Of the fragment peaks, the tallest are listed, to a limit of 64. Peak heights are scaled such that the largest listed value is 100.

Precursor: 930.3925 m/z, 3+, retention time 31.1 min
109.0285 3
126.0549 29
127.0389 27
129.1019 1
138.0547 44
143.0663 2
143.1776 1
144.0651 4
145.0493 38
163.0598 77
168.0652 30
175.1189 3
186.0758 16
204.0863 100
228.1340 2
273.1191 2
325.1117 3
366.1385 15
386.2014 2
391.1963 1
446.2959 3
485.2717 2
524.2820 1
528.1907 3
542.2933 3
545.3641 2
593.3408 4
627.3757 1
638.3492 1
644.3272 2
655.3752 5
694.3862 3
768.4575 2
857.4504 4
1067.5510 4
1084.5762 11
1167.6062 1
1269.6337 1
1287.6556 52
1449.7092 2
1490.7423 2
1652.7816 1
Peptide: LN(HexNAc2Hex8)YTGTFIR via the M+2 peak (prob. 0.90)
PTMs: an N-glycan of composition HexNAc2Hex8 on N2; Elemental formula: C114H183N15O64; Monoisotopic mass: 2786.1526 Da; Share of listed intensity explained: 58%; Bond coverage: 4 of 8; Precursor neutral mass: 2788.156 Da (M+2 peak); Stretches of unproven order: L1-N2, G5-I8
Peak annotations:
109.0285 3 none
126.0549 29 none
127.0389 27 none
129.1019 1 none
138.0547 44 HexNAc fragment
143.0663 2 none
143.1776 1 none
144.0651 4 HexNAc fragment
145.0493 38 none
163.0598 77 none
168.0652 30 HexNAc-2H2O
175.1189 3 y(1)
186.0758 16 HexNAc-H2O
204.0863 100 HexNAc
228.1340 2 b(2)
273.1191 2 none
325.1117 3 none
366.1385 15 HexHexNAc
386.2014 2 none
391.1963 1 b(3)
446.2959 3 none
485.2717 2 none
524.2820 1 none
528.1907 3 Hex2HexNAc
542.2933 3 none
545.3641 2 none
593.3408 4 y(5)
627.3757 1 none
638.3492 1 none
644.3272 2 Y1^2
655.3752 5 none
694.3862 3 y(6)
768.4575 2 none
857.4504 4 y(7)
1067.5510 4 none
1084.5762 11 Y0
1167.6062 1 none
1269.6337 1 none
1287.6556 52 Y1
1449.7092 2 none
1490.7423 2 Y2
1652.7816 1 Y3

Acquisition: The sample comes from Prorocentrum donghaiense. Experimental condition: material: cells (field phytoplankton); setting: coastal sea, dinoflagellate bloom area; extract: tryptic peptides, high-pH reversed-phase fraction. For digestion, trypsin was used. Mass spectrometer Q Exactive HF, fragmentation HCD.